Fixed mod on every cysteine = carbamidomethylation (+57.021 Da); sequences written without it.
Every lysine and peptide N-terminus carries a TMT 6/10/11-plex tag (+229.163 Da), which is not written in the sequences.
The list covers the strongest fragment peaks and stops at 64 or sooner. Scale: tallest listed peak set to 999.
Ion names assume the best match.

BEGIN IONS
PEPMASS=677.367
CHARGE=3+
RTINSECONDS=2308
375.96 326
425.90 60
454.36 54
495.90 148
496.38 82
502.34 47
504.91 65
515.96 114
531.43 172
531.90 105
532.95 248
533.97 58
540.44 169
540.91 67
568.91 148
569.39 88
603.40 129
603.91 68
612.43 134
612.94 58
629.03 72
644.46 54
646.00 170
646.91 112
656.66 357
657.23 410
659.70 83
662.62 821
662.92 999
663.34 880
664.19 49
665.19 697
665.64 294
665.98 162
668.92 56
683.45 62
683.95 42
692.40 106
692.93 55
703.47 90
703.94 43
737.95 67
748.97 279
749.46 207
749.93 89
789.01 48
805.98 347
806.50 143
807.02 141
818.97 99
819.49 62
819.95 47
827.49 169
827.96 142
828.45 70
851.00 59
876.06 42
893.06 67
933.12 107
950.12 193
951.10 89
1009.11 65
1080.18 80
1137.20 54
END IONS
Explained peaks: 375.96 -> y1, 532.95 -> y2, 646.00 -> y3, 805.98 -> y4, 893.06 -> y5, 950.12 -> y6, 703.94 -> y11++, 737.95 -> b5, 851.00 -> b6, 454.36 -> b7++, 1009.11 -> b8, 504.91 -> b8++, 1080.18 -> b9, 540.44 -> b9++, 1137.20 -> b10, 568.91 -> b10++, 612.43 -> b11++, 692.40 -> b12++, 748.97 -> b13++, 827.49 -> b14++, 515.96 -> y2-NH3, 629.03 -> y3-NH3, 789.01 -> y4-NH3, 876.06 -> y5-NH3, 933.12 -> y6-NH3, 495.90 -> b8-H2O++, 531.43 -> y13+++ or b9-H2O++, 533.97 -> y2 13C, 951.10 -> y6 13C
Peptide matches:
- AHGQDLGTAGSCLR[+0.9840]K, 0.90
Modifications: citrullination on R14; Intensity explained: 35%; Cleavages seen: 11 of 14; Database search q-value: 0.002; Protein: Collagen alpha-1(IV) chain (COL4A1, P02462); Location: 1482-1496; Protein's organism: Homo sapiens; Observed mass: 2029.079 Da; Order not shown by the fragments: A1-Q4

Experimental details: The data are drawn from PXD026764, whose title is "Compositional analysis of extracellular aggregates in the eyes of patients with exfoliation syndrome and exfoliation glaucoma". Material from Homo sapiens was analysed. Conditions of this sample: material: lens capsule; fraction: 23% acetonitrile elution step. Protease: trypsin. Instrument = Orbitrap Fusion; fragmentation = CID. Fragments were measured at unit resolution, so match them within 0.5 m/z.